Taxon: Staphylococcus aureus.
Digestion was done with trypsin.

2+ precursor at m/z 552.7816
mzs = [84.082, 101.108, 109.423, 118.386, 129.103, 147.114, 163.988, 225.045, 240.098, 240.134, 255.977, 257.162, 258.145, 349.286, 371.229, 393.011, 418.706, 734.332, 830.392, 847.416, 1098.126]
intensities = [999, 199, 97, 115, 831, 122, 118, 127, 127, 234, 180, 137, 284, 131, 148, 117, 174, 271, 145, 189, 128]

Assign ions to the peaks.
- 147.114: y1+
- 734.332: y6+
- 847.416: y7+
- 258.145: b2+
- 371.229: b3+
- 830.392: b7+
- 129.103: y1-H2O+
- 257.162: y2-H2O+
- 240.134: b2-H2O+
- 101.108: a1+
- 84.082: K-NH3 immonium

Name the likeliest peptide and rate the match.
KEISEQDQK
Probability correct: 99%

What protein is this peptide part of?
ATP synthase subunit b (atpF, Q99SF1), residues 152 to 160.

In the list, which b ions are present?
b2, b3 and b7.

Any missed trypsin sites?
n = 1; after K1.

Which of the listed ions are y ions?
y1, y6 and y7.